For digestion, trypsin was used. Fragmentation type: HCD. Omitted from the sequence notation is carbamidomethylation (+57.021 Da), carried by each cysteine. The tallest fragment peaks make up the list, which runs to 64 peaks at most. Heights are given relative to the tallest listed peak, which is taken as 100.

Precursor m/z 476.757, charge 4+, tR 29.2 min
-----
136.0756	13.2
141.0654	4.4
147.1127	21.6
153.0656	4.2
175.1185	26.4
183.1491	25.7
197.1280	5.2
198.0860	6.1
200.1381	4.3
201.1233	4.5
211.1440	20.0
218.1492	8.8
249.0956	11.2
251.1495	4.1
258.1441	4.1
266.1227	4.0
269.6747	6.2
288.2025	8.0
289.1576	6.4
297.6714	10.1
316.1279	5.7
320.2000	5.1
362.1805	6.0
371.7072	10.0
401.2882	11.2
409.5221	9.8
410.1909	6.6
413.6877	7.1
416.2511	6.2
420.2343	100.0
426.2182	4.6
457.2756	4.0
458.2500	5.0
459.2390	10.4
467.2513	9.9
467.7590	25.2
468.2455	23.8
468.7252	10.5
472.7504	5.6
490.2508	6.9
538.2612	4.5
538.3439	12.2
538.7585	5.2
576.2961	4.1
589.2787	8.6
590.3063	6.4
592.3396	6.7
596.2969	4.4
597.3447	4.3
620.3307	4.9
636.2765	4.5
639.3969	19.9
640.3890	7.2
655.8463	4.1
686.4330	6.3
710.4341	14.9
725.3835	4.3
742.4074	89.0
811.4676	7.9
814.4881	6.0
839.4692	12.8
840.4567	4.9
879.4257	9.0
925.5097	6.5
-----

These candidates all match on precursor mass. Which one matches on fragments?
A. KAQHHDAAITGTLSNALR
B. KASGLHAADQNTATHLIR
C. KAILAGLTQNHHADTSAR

B fits best.

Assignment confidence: 99%
Fragment assignments:
- 175.1185: y1
- 200.1381: b2
- 258.1441: internal SGL
- 269.6747: y4++
- 288.2025: y2
- 289.1576: b6-NH3++
- 297.6714: b6++
- 320.2000: y5++
- 401.2882: y3
- 426.2182: b9++
- 457.2756: b5
- 490.2508: b10++
- 538.2612: b11-H2O++
- 538.3439: y4
- 538.7585: b11-NH3++
- 576.2961: y10-NH3++
- 589.2787: b12-NH3++
- 620.3307: y11++
- 639.3969: y5
- 655.8463: y12++
- 710.4341: y6
- 811.4676: y7
- 925.5097: y8